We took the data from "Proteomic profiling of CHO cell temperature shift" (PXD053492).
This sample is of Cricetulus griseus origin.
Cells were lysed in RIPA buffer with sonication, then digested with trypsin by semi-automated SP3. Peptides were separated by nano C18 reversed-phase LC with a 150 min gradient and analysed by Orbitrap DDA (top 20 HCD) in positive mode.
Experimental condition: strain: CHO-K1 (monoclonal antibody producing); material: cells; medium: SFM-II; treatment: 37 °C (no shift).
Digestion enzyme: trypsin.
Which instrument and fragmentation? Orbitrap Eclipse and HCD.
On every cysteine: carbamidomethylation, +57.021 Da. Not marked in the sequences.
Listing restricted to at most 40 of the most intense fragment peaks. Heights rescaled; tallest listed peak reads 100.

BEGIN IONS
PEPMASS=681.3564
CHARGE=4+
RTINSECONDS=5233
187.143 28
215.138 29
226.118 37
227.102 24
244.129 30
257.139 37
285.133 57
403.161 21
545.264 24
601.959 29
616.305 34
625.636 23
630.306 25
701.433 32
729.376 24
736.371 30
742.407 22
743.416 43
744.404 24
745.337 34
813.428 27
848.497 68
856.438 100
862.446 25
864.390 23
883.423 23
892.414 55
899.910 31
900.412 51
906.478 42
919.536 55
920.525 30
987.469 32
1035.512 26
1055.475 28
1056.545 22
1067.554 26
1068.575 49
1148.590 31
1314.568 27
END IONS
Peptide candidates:
1) HFLLEQDKPEEQTAHAFVNVLTR	90%
Theoretical neutral mass: 2721.3875 Da; Share of listed intensity explained: 34%; Bond coverage: 7 of 22; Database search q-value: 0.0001; Precursor neutral mass: 2721.396 Da; Order not shown by the fragments: L3-D7, P9-H15, V18-R23
Assignments: {"a2": 257.139, "b2": 285.133, "b15^3": 601.959, "b16^3": 625.636, "y6": 701.433, "y21^3": 813.428, "y7": 848.497, "y15^2": 856.438, "y22^3": 862.446, "b7": 883.423, "y8": 919.536}